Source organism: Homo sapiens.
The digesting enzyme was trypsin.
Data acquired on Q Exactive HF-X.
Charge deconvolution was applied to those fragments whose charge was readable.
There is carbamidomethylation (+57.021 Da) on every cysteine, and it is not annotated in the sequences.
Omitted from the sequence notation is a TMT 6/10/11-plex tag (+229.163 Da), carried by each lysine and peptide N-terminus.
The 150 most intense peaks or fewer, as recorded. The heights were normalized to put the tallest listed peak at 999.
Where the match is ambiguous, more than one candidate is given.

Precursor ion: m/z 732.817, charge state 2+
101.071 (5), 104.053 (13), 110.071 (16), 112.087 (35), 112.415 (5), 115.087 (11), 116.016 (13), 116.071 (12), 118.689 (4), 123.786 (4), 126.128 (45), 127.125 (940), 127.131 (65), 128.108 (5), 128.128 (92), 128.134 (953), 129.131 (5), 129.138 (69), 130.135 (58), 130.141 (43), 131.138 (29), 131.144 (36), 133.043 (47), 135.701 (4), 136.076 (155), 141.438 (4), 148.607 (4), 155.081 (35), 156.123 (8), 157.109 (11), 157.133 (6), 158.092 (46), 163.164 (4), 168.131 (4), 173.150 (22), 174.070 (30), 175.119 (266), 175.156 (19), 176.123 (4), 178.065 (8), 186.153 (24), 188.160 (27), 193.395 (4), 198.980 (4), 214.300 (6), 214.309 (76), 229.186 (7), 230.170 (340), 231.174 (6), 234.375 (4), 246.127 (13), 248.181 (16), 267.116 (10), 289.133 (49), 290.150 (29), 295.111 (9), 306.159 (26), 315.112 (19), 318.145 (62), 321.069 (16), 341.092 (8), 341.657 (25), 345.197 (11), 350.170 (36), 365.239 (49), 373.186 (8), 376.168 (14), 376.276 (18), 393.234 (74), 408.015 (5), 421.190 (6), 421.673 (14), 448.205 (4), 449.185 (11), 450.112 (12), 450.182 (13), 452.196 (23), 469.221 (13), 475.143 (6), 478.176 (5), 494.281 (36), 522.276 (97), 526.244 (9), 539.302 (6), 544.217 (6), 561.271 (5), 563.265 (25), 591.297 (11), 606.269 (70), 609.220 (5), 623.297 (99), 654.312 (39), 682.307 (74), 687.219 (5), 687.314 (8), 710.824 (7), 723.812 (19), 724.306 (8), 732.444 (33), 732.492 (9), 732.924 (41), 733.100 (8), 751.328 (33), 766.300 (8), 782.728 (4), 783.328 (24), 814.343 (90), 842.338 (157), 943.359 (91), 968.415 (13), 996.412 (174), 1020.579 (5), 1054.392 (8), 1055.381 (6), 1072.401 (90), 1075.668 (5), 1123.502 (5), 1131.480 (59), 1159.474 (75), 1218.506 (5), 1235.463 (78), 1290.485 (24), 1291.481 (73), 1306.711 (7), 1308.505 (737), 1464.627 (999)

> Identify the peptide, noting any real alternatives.
YECCPGYMR
Posterior probability: 99%

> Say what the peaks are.
m/z 104.053: imm M
m/z 112.087: imm R-NH3
m/z 126.128: tag reporter
m/z 127.125: tag reporter
m/z 127.131: tag reporter
m/z 128.128: tag reporter
m/z 128.134: tag reporter
m/z 129.131: tag reporter
m/z 129.138: tag reporter
m/z 130.135: tag reporter
m/z 130.141: tag reporter
m/z 131.138: tag reporter
m/z 131.144: tag reporter
m/z 133.043: imm C(cam)
m/z 136.076: imm Y
m/z 157.109: y(1)-H2O
m/z 158.092: y(1)-NH3
m/z 175.119: y(1)
m/z 176.123: y(1) iso1
m/z 230.170: whole tag
m/z 231.174: whole tag iso1
m/z 289.133: y(2)-NH3
m/z 306.159: y(2)
m/z 315.112: internal-CPG
m/z 318.145: internal-PGY
m/z 365.239: a(1)
m/z 393.234: b(1)
m/z 449.185: internal-PGYM
m/z 450.112: internal-ECC
m/z 452.196: y(3)-NH3
m/z 469.221: y(3)
m/z 475.143: internal-CCPG
m/z 478.176: internal-CPGY
m/z 494.281: a(2)
m/z 522.276: b(2)
m/z 526.244: y(4)
m/z 606.269: y(5)-NH3
m/z 623.297: y(5)
m/z 654.312: a(3)
m/z 682.307: b(3)
m/z 723.812: precursor-H2O++
m/z 766.300: y(6)-NH3
m/z 783.328: y(6)
m/z 814.343: a(4)
m/z 842.338: b(4)
m/z 943.359: y(7)
m/z 968.415: a(6)
m/z 996.412: b(6)
m/z 1054.392: y(8)-H2O
m/z 1055.381: y(8)-NH3
m/z 1072.401: y(8)
m/z 1131.480: a(7)
m/z 1159.474: b(7)
m/z 1464.627: precursor

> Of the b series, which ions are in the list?
b1, b2, b3, b4, b6 and b7.

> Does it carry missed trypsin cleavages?
No missed cleavages.